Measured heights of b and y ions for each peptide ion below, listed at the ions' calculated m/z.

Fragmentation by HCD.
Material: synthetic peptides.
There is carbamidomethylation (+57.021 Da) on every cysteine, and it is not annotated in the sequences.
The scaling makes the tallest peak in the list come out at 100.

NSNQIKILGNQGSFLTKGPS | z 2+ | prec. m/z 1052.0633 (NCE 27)
202.082, int 10 (b2)
203.103, int 13 (y2)
260.124, int 11 (y3)
316.125, int 10 (b3)
388.219, int 48 (y4)
444.184, int 49 (b4)
489.267, int 45 (y5)
557.268, int 49 (b5)
602.351, int 11 (y6)
605.831, int 6 (b11(2+))
677.857, int 5 (b13(2+))
685.363, int 11 (b6)
749.419, int 13 (y7)
773.933, int 8 (y15(2+))
798.447, int 52 (b7)
807.934, int 6 (b15(2+))
836.451, int 5 (y8)
858.457, int 12 (b16(2+))
893.473, int 14 (y9)
894.504, int 14 (y17(2+))
911.531, int 56 (b8)
922.505, int 22 (b17(2+))
951.016, int 100 (b18(2+))
951.526, int 65 (y18(2+))
968.552, int 9 (b9)
995.042, int 15 (y19(2+))
1021.531, int 14 (y10)
1082.595, int 9 (b10)
1135.574, int 6 (y11)
1192.596, int 58 (y12)
1210.654, int 8 (b11)
1305.680, int 45 (y13)
1354.707, int 8 (b13)
1418.764, int 24 (y14)
1501.776, int 12 (b14)
1546.859, int 20 (y15)
1614.860, int 17 (b15)
1715.907, int 8 (b16)

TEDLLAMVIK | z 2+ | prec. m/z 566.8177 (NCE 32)
147.113, int 30 (y1)
231.098, int 89 (b2)
260.197, int 27 (y2)
346.124, int 95 (b3)
359.265, int 23 (y3)
459.209, int 11 (b4)
490.306, int 20 (y4)
516.294, int 5 (y9(2+))
561.343, int 54 (y5)
572.293, int 3 (b5)
674.427, int 51 (y6)
774.370, int 3 (b7)
787.511, int 26 (y7)
902.538, int 100 (y8)
1031.581, int 7 (y9)

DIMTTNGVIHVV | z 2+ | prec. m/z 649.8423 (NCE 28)
118.086, int 15 (y1)
217.155, int 6 (y2)
229.118, int 100 (b2)
354.214, int 38 (y3)
360.159, int 25 (b3)
419.743, int 4 (y8(2+))
461.206, int 17 (b4)
467.298, int 23 (y4)
470.267, int 2 (y9(2+))
535.787, int 25 (y10(2+))
566.366, int 6 (y5)
591.303, int 29 (b11(2+))
623.388, int 21 (y6)
737.430, int 27 (y7)
838.478, int 48 (y8)
939.526, int 65 (y9)
1070.566, int 44 (y10)
1082.530, int 2 (b10)

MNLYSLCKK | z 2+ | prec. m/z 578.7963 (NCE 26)
147.113, int 12 (y1)
246.091, int 100 (b2)
275.208, int 8 (y2)
359.175, int 46 (b3)
435.238, int 12 (y3)
456.255, int 23 (y7(2+))
513.276, int 42 (y8(2+))
548.323, int 12 (y4)
635.354, int 65 (y5)
798.418, int 100 (y6)
911.502, int 65 (y7)
1025.545, int 27 (y8)

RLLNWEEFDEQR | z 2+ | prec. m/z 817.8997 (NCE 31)
175.119, int 38 (y1)
270.192, int 4 (b2)
303.178, int 89 (y2)
383.277, int 6 (b3)
432.220, int 100 (y3)
497.319, int 11 (b4)
547.247, int 4 (y4)
683.399, int 9 (b5)
694.315, int 19 (y5)
812.441, int 26 (b6)
823.358, int 17 (y6)
941.484, int 28 (b7)
952.401, int 6 (y7)
1088.552, int 9 (b8)
1138.480, int 9 (y8)
1203.579, int 81 (b9)
1252.523, int 6 (y9)
1332.622, int 38 (b10)
1365.607, int 9 (y10)
1460.680, int 13 (b11)
1478.691, int 13 (y11)

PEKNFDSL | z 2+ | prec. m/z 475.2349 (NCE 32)
132.102, int 74 (y1)
219.134, int 100 (y2)
227.103, int 43 (b2)
308.658, int 8 (b5(2+))
334.161, int 6 (y3)
355.198, int 23 (b3)
366.172, int 51 (b6(2+))
409.688, int 34 (b7(2+))
469.241, int 28 (b4)
595.272, int 4 (y5)
616.309, int 38 (b5)
723.367, int 42 (y6)
731.336, int 48 (b6)
818.368, int 27 (b7)
852.410, int 57 (y7)

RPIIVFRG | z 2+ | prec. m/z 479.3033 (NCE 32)
232.140, int 3 (y2)
254.161, int 3 (b2)
367.245, int 4 (b3)
379.209, int 4 (y3)
401.253, int 13 (y7(2+))
441.787, int 22 (b7(2+))
478.277, int 9 (y4)
480.329, int 18 (b4)
579.398, int 34 (b5)
591.361, int 29 (y5)
704.445, int 17 (y6)
726.466, int 18 (b6)
801.498, int 100 (y7)

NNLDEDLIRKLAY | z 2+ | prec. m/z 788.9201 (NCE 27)
182.081, int 8 (y1)
229.093, int 100 (b2)
253.118, int 11 (y2)
342.177, int 41 (b3)
366.202, int 4 (y3)
438.787, int 1 (y7(2+))
457.204, int 18 (b4)
494.297, int 10 (y4)
542.275, int 2 (b9(2+))
560.822, int 10 (y9(2+))
586.247, int 6 (b5)
606.323, int 12 (b10(2+))
618.335, int 7 (y10(2+))
650.398, int 30 (y5)
662.865, int 80 (b11(2+))
674.877, int 28 (y11(2+))
698.383, int 57 (b12(2+))
701.274, int 11 (b6)
731.899, int 18 (y12(2+))
763.482, int 19 (y6)
814.358, int 5 (b7)
876.567, int 22 (y7)
927.442, int 3 (b8)
991.594, int 23 (y8)
1083.543, int 8 (b9)
1120.636, int 29 (y9)
1211.638, int 10 (b10)
1235.663, int 58 (y10)
1324.722, int 2 (b11)
1348.747, int 22 (y11)

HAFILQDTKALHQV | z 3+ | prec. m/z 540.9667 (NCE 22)
209.103, int 50 (b2)
398.737, int 100 (y7(2+))
688.378, int 100 (b12(2+))
706.898, int 100 (y12(2+))

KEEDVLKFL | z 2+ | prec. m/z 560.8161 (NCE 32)
132.102, int 8 (y1)
258.145, int 9 (b2)
279.170, int 91 (y2)
387.187, int 8 (b3)
407.265, int 31 (y3)
495.269, int 39 (b8(2+))
502.214, int 22 (b4)
520.349, int 8 (y4)
601.283, int 39 (b5)
619.418, int 3 (y5)
714.367, int 100 (b6)
734.445, int 3 (y6)
842.462, int 53 (b7)
863.487, int 9 (y7)
989.530, int 3 (b8)
992.530, int 9 (y8)

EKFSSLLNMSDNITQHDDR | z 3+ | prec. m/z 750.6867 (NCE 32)
175.119, int 34 (y1)
258.145, int 12 (b2)
271.620, int 4 (y4(2+))
290.146, int 53 (y2)
386.173, int 11 (y6(2+))
405.173, int 13 (y3)
492.245, int 5 (b4)
499.736, int 5 (y8(2+))
542.232, int 43 (y4)
600.766, int 9 (y10(2+))
666.286, int 9 (y11(2+))
670.290, int 28 (y5)
692.361, int 6 (b6)
723.307, int 16 (y12(2+))
771.338, int 100 (y6)
779.849, int 11 (y13(2+))
805.445, int 6 (b7)
836.391, int 8 (y14(2+))
879.907, int 5 (y15(2+))
884.422, int 18 (y7)
919.488, int 6 (b8)
923.423, int 9 (y16(2+))
996.958, int 8 (y17(2+))
998.465, int 27 (y8)
1050.529, int 4 (b9)
1113.492, int 22 (y9)
1200.524, int 51 (y10)
1252.588, int 5 (b11)
1331.564, int 23 (y11)
1445.607, int 26 (y12)
1558.691, int 8 (y13)

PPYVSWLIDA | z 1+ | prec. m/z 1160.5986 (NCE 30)
358.176, int 59 (b3)
457.245, int 100 (b4)
544.277, int 47 (b5)
730.356, int 37 (b6)
843.440, int 65 (b7)
956.524, int 30 (b8)
1071.551, int 41 (b9)

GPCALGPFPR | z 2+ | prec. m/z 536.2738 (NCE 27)
155.081, int 9 (b2)
175.119, int 2 (y1)
272.172, int 10 (y2)
315.112, int 27 (b3)
386.149, int 24 (b4)
419.240, int 1 (y3)
459.237, int 4 (y8(2+))
499.233, int 24 (b5)
507.763, int 13 (y9(2+))
516.293, int 31 (y4)
556.255, int 8 (b6)
573.314, int 100 (y5)
686.398, int 52 (y6)
757.436, int 40 (y7)
800.376, int 2 (b8)
917.466, int 27 (y8)

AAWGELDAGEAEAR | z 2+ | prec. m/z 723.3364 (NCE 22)
143.081, int 2 (b2)
175.119, int 3 (y1)
246.156, int 7 (y2)
329.161, int 12 (b3)
375.199, int 4 (y3)
386.182, int 11 (b4)
446.236, int 11 (y4)
515.225, int 15 (b5)
559.260, int 1 (y11(2+))
575.278, int 5 (y5)
628.309, int 14 (b6)
632.300, int 30 (y6)
652.299, int 100 (y12(2+))
687.818, int 5 (y13(2+))
703.337, int 24 (y7)
743.336, int 8 (b7)
814.373, int 10 (b8)
818.364, int 49 (y8)
871.394, int 2 (b9)
931.448, int 39 (y9)
1000.437, int 4 (b10)
1060.491, int 16 (y10)
1071.474, int 2 (b11)
1117.512, int 47 (y11)
1200.517, int 2 (b12)
1303.591, int 4 (y12)